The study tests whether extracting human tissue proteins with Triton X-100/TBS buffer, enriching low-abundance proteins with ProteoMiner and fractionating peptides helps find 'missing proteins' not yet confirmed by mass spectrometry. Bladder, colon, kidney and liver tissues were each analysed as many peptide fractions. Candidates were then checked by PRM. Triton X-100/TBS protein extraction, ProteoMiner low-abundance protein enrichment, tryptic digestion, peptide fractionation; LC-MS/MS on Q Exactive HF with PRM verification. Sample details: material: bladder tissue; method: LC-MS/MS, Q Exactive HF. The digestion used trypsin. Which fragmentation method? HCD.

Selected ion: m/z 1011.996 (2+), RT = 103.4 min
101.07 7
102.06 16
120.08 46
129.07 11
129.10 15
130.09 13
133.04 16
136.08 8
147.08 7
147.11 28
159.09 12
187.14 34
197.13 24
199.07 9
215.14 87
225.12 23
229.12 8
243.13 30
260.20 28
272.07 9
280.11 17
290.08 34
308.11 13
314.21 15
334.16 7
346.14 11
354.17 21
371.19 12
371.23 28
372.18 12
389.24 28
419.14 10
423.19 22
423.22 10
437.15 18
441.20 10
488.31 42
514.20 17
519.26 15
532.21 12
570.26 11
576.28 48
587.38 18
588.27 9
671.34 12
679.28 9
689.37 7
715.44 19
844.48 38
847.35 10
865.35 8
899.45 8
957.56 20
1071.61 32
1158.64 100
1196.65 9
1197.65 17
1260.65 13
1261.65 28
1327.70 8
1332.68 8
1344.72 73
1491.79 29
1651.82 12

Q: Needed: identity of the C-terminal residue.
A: Lysine, i.e. K.

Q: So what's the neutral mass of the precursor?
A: 2021.977 Da. Working: subtract the proton mass 1.00728 from the m/z, then multiply by 2.

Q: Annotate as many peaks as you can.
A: y10 (1158.64), a2 (215.14), y11 (1344.72), Imm-F (120.08), y4 (488.31), y7 (844.48), int EC[Carbamidomethyl] (290.08), y9 (1071.61), b2 (243.13), y12 (1491.79), y1 (147.11), y3 (389.24), y2 (260.20), y3-H2O (371.23), b2-H2O (225.12), b3-H2O (354.17), y8 (957.56), y6 (715.44), y5 (587.38), int EC[Carbamidomethyl]F (437.15), b4-H2O (514.20), int C[Carbamidomethyl]F-CO (280.11), a1 (102.06), Imm-C(cam) (133.04), y1-H2O (129.10), y1-NH3 (130.09), int C[Carbamidomethyl]F (308.11), Imm-W (159.09), b3 (372.18), y13 (1651.82), b4 (532.21), int IEQ (371.19), b6-H2O (847.35), int EC[Carbamidomethyl]F-H2O (419.14), int EC[Carbamidomethyl]-H2O (272.07), b5 (679.28), int VE (229.12), y11-NH3 (1327.70), b6 (865.35), int FW (334.16), Imm-Q (101.07)

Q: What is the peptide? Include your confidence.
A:
1) EIEC[Carbamidomethyl]FWSNIEQVVEIK | very high

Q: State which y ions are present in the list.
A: y1, y2, y3, y4, y5, y6, y7, y8, y9, y10, y11, y12 and y13.

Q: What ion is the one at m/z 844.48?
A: That's y7 at m/z 844.48, in other words the last 7 residues (EQVVEIK), charge 1+.

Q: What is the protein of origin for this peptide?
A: E1A-binding protein p400 (EP400, Q96L91), residues 876 to 891.

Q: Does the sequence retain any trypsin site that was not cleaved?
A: It has none.